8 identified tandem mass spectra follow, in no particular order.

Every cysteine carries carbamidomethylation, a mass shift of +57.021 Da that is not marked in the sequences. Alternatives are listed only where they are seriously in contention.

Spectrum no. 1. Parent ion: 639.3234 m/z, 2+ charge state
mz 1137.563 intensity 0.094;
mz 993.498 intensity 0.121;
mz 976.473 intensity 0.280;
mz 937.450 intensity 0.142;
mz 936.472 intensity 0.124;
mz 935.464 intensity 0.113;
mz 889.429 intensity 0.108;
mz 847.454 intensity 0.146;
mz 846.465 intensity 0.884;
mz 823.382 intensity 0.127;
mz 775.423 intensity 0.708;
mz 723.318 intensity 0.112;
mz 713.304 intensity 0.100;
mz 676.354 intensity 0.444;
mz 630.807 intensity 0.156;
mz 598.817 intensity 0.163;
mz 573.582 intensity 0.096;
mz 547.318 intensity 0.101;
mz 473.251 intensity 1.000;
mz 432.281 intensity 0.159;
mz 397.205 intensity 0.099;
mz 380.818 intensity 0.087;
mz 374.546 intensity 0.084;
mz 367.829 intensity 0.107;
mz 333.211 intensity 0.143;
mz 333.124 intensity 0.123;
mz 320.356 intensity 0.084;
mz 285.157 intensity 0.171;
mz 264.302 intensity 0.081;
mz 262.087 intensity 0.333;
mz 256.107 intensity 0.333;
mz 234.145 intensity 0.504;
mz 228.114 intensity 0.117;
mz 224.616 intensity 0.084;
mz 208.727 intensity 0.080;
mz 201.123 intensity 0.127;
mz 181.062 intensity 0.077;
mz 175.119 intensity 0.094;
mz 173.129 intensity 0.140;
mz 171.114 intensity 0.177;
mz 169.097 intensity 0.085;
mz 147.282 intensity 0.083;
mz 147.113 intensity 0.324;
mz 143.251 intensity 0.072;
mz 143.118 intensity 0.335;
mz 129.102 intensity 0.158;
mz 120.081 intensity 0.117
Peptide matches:
1. GLNM[+15.9949]AVEDVVSK | 99%
Mods: oxidation on M4
Matched intensity: 55%
Bond coverage: 10 of 11
Assignments: 129.102 y1-H2O | 143.118 a2 | 147.113 y1 | 171.114 b2 | 234.145 y2 | 262.087 int(NM[+15.9949]) | 285.157 b3 | 333.124 int(NM[+15.9949]A) | 333.211 y3 | 432.281 y4 | 547.318 y5 | 630.807 p-NH3++ | 676.354 y6 | 775.423 y7 | 846.465 y8 | 976.473 y9-NH3 | 993.498 y9

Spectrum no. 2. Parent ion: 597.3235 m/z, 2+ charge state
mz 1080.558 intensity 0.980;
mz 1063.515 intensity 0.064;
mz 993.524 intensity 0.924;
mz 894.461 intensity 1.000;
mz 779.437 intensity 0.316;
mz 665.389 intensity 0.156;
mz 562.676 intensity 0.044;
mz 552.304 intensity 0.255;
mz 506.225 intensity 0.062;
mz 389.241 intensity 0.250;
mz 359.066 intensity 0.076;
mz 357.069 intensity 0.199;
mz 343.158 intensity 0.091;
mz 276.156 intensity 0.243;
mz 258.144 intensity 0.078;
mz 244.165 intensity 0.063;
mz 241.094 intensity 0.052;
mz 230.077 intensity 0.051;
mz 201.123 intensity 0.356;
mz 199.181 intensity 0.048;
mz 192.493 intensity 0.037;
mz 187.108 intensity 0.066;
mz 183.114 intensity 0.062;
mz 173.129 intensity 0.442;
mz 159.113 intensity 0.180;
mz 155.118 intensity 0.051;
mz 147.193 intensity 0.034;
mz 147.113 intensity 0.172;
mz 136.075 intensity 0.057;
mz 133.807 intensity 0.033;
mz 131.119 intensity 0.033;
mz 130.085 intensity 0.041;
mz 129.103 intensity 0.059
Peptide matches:
1. LSVDNLYIEK | 99%
Mods: none
Matched intensity: 87%
Bond coverage: 9 of 9
Assignments: 129.103 y1-H2O | 130.085 y1-NH3 | 136.075 Imm-Y | 147.113 y1 | 159.113 int(SV-CO) | 173.129 a2 | 183.114 b2-H2O | 187.108 int(SV) | 201.123 b2 | 230.077 int(DN) | 258.144 y2-H2O | 276.156 y2 | 389.241 y3 | 506.225 int(DNLY) | 552.304 y4 | 665.389 y5 | 779.437 y6 | 894.461 y7 | 993.524 y8 | 1080.558 y9

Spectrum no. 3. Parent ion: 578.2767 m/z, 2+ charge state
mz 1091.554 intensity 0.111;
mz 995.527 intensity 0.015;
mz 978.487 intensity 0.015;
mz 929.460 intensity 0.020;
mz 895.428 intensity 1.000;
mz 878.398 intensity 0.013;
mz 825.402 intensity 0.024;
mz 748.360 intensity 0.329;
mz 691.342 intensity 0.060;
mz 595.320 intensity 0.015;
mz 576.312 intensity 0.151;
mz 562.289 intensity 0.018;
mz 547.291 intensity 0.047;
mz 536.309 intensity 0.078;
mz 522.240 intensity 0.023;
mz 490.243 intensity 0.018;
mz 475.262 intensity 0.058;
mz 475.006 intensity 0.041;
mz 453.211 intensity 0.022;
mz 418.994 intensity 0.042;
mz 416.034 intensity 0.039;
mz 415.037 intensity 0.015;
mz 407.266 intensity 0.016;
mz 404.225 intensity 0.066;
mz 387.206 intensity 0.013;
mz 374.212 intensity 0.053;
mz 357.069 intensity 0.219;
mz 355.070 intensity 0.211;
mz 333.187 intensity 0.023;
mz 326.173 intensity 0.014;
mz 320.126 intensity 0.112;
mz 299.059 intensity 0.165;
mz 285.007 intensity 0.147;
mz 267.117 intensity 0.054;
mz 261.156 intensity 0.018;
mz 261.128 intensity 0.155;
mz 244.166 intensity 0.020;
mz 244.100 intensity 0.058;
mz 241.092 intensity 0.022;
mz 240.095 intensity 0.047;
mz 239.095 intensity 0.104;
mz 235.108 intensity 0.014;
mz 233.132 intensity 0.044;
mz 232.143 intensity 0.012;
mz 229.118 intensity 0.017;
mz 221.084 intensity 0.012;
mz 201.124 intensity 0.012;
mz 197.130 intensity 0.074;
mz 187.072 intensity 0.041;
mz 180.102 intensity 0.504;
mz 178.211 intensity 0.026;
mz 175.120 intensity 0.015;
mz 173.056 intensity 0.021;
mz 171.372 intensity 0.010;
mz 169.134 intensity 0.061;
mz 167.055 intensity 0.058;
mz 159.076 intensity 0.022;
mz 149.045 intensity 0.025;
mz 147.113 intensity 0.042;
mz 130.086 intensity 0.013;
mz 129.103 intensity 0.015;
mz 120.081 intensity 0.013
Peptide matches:
1. LM[+15.9949]FGDTAATGR | 99%
Mods: oxidation on M2
Matched intensity: 46%
Bond coverage: 9 of 10
Assignments: 120.081 Imm-F | 159.076 int(TG) | 173.056 int(GD) | 175.120 y1 | 197.130 b2-CH4SO | 232.143 y2 | 233.132 a2 | 261.128 b2 | 320.126 int(FGD) | 333.187 y3 | 387.206 y4-NH3 | 404.225 y4 | 475.262 y5 | 576.312 y6 | 691.342 y7 | 748.360 y8 | 878.398 y9-NH3 | 895.428 y9

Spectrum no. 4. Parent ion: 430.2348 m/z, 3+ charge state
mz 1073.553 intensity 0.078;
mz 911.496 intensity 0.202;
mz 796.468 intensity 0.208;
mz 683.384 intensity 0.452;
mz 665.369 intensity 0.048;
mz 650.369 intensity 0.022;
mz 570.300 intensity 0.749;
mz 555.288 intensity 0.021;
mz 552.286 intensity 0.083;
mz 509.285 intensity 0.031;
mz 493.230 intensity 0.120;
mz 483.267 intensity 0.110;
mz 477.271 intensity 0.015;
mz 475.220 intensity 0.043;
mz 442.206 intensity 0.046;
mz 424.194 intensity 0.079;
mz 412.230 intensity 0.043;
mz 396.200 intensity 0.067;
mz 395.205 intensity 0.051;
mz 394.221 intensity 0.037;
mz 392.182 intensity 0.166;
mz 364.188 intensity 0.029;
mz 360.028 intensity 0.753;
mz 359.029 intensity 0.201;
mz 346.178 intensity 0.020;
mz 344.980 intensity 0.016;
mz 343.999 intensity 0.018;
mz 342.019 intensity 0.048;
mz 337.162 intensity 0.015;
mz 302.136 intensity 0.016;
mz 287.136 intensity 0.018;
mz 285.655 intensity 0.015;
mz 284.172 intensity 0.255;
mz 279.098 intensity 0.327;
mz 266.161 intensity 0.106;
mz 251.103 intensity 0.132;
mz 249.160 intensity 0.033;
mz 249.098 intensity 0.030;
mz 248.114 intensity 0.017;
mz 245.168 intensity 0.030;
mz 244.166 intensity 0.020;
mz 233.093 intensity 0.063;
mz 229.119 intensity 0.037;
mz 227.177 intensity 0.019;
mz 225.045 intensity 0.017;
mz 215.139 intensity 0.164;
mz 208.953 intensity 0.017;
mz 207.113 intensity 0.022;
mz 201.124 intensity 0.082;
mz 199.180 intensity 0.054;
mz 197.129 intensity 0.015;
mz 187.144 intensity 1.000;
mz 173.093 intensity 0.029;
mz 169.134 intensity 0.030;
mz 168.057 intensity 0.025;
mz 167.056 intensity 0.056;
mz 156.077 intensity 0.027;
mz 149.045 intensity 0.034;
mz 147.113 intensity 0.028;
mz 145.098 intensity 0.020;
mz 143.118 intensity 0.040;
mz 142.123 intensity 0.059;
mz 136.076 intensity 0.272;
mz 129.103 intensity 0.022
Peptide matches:
1. TIYDIISAQHK | 99%
Mods: none
Matched intensity: 72%
Bond coverage: 9 of 10
Assignments: 129.103 y1-H2O | 136.076 Imm-Y | 147.113 y1 | 187.144 a2 | 197.129 b2-H2O | 199.180 int(II-CO) | 201.124 int(IS) | 215.139 b2 | 227.177 int(II) | 229.119 int(DI) | 251.103 int(YD-CO) | 266.161 y2-H2O | 279.098 int(YD) | 284.172 y2 | 285.655 y5++ | 287.136 int(SAQ) | 337.162 int(AQH) | 392.182 int(IYD) | 394.221 y3-H2O | 395.205 y3-NH3 | 412.230 y3 | 424.194 int(SAQH) | 475.220 b4-H2O | 483.267 y4 | 493.230 b4 | 552.286 y5-H2O | 570.300 y5 | 665.369 y6-H2O | 683.384 y6 | 796.468 y7 | 911.496 y8

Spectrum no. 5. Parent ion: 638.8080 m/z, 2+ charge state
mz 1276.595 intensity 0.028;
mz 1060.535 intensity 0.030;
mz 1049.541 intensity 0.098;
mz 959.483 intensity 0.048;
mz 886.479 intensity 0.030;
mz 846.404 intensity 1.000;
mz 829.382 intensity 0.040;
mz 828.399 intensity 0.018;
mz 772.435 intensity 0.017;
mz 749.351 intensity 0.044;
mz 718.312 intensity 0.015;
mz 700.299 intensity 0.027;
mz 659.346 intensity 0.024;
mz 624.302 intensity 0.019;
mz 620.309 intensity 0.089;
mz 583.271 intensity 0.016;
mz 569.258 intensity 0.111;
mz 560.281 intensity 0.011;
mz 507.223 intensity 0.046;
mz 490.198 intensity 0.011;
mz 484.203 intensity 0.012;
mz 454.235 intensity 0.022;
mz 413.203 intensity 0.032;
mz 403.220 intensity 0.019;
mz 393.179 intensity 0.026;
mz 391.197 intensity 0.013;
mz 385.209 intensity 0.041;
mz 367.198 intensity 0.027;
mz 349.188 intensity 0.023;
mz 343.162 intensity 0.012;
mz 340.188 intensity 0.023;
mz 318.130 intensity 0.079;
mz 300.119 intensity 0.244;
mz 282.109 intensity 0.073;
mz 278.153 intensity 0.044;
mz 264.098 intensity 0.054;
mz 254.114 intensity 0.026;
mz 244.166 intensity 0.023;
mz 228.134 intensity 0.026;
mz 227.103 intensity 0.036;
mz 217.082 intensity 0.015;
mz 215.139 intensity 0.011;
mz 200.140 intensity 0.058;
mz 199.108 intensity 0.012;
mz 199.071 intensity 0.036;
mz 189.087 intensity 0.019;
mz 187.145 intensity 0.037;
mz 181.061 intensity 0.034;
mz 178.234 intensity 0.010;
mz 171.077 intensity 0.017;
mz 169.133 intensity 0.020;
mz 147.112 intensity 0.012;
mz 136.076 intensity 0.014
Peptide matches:
1. ESTIPELNDMK | 99%
Mods: none
Matched intensity: 76%
Bond coverage: 9 of 10
Assignments: 147.112 y1 | 187.145 int(TI-CO) | 189.087 a2 | 199.071 b2-H2O | 199.108 int(PE-CO) | 200.140 int(LN-CO) | 215.139 int(TI) | 217.082 b2 | 227.103 int(PE) | 228.134 int(LN) | 278.153 y2 | 300.119 b3-H2O | 318.130 b3 | 340.188 int(IPE) | 343.162 int(LND) | 393.179 y3 | 413.203 b4-H2O | 490.198 y4-NH3 | 507.223 y4 | 569.258 int(PELND) | 620.309 y5 | 700.299 int(PELNDM) | 749.351 y6 | 828.399 y7-H2O | 829.382 y7-NH3 | 846.404 y7 | 959.483 y8 | 1060.535 y9

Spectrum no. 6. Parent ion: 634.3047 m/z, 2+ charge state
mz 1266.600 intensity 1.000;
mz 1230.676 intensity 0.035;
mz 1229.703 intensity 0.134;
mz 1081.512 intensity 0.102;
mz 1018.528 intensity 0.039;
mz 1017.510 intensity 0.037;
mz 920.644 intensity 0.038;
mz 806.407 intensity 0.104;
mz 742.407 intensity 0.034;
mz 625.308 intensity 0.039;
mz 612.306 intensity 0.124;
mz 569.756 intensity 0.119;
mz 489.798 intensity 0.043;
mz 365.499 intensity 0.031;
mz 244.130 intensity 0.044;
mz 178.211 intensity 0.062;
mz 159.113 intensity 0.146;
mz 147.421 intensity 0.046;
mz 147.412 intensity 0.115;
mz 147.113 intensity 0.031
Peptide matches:
1. SVGAM[+15.9949]GM[+15.9949]EGAVVK | 90%
Mods: oxidation on M5 and oxidation on M7
Matched intensity: 23%
Bond coverage: 4 of 12
Assignments: 147.113 y1 | 159.113 a2 | 244.130 b3 | 625.308 p-H2O++ | 742.407 y8-CH4SO | 806.407 y8 | 1017.510 y11-CH4SO | 1081.512 y11

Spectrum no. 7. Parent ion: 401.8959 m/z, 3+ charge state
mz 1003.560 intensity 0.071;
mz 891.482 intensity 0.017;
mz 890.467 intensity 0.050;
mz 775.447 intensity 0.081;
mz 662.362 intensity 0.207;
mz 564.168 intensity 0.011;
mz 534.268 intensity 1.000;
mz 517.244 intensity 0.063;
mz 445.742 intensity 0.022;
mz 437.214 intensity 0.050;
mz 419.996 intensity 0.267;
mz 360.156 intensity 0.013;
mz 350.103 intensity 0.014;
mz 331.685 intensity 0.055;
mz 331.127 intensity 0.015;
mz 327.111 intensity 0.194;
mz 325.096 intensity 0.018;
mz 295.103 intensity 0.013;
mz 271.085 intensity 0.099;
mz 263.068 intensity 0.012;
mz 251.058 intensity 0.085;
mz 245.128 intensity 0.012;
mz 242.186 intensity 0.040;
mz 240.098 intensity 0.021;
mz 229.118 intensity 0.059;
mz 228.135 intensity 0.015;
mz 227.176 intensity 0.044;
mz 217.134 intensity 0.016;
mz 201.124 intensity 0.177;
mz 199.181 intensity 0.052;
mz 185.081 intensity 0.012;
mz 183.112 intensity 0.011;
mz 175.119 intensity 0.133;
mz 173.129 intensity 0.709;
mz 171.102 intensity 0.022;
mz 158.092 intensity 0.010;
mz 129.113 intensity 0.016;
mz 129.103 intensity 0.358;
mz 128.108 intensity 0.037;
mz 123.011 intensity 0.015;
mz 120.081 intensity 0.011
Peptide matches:
1. SILDIKPFDR | 99%
Mods: none
Matched intensity: 70%
Bond coverage: 7 of 9
Assignments: 120.081 Imm-F | 129.113 Imm-R | 158.092 y1-NH3 | 173.129 a2 | 175.119 y1 | 183.112 b2-H2O | 199.181 int(IL-CO) | 201.124 b2 | 217.134 int(PF-CO) | 227.176 int(IL) | 229.118 int(LD) | 242.186 int(IK) | 245.128 int(PF) | 331.685 y5++ | 360.156 int(PFD) | 437.214 y3 | 445.742 y7++ | 517.244 y4-NH3 | 534.268 y4 | 662.362 y5 | 775.447 y6 | 890.467 y7 | 1003.560 y8

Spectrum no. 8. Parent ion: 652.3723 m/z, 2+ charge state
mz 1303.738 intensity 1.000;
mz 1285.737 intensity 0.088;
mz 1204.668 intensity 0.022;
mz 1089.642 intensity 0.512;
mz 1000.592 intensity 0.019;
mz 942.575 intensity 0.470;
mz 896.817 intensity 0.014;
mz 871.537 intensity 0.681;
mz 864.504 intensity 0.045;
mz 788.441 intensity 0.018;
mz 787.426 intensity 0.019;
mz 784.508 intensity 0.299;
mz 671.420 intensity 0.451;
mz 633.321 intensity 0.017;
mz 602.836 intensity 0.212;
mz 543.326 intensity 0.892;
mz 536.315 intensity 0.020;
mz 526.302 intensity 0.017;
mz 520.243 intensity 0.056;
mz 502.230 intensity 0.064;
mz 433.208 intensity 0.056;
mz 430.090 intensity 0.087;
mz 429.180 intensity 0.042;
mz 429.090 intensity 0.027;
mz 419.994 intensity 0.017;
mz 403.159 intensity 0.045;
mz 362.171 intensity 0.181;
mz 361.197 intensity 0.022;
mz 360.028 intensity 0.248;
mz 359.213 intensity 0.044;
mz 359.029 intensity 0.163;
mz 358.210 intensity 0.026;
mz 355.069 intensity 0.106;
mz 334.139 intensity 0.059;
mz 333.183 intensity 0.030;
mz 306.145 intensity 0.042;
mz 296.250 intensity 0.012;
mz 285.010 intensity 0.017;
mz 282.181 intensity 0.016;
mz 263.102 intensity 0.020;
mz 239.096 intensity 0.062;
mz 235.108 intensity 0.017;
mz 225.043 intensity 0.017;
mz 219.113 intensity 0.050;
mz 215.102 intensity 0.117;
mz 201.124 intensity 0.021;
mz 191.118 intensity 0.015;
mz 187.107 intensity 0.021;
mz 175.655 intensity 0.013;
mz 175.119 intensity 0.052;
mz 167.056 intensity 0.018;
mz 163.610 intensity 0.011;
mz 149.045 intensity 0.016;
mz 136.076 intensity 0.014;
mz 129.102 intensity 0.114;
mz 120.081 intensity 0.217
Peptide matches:
1. VDFASLKPIASR | 99%
Mods: none
Matched intensity: 81%
Bond coverage: 9 of 11
Assignments: 120.081 Imm-F | 175.119 y1 | 187.107 a2 | 191.118 int(FA-CO) | 201.124 int(SL) | 215.102 b2 | 219.113 int(FA) | 235.108 int(DF-CO) | 263.102 int(DF) | 282.181 int(PIA) | 306.145 int(FAS) | 333.183 y3 | 334.139 int(DFA) | 362.171 b3 | 433.208 b4 | 502.230 b5-H2O | 520.243 b5 | 526.302 y5-NH3 | 536.315 y10-H2O++ | 543.326 y5 | 602.836 y11++ | 633.321 b6 | 671.420 y6 | 784.508 y7 | 871.537 y8 | 942.575 y9 | 1089.642 y10 | 1204.668 y11 | 1303.738 p

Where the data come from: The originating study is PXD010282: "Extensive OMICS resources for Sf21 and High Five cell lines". The study covers Spodoptera frugiperda and Trichoplusia ni. Peptides were produced with trypsin as the protease. Multiply charged fragments may be listed at their singly charged m/z, since the data were charge-deconvoluted.